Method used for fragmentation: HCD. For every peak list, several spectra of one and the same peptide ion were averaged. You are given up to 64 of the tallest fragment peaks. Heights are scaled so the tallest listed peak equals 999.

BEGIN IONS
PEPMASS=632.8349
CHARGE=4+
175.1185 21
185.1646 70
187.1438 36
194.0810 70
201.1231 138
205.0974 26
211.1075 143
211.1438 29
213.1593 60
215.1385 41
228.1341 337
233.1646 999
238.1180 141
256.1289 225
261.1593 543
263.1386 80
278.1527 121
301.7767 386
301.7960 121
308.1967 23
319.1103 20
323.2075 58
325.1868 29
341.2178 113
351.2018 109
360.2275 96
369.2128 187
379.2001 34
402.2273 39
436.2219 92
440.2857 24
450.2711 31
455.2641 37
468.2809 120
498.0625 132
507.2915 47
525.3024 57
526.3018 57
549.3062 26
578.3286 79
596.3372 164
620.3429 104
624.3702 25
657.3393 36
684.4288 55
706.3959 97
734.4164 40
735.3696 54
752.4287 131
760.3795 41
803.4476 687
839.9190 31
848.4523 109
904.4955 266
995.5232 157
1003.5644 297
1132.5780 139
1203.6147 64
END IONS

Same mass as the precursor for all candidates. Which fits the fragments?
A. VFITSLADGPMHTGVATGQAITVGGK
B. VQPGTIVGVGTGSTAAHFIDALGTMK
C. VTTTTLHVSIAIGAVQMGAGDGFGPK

The answer is B. The counts of b and y ions that match are 5 for A, 15 for B and 1 for C.

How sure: 99%
Ion assignments: 211.1075 b2-NH3, 228.1341 b2, 238.1180 PGT-H2O internal, 256.1289 PGT internal, 278.1527 y2, 325.1868 b3, 369.2128 PGTI internal, 379.2001 y3, 436.2219 y4, 468.2809 PGTIV internal, 525.3024 PGTIVG internal, 549.3062 y5, 578.3286 b6-H2O, 596.3372 b6, 620.3429 y6, 734.4164 b8-H2O, 735.3696 y7, 752.4287 b8, 760.3795 y15^2, 848.4523 y8, 995.5232 y9, 1132.5780 y10, 1203.6147 y11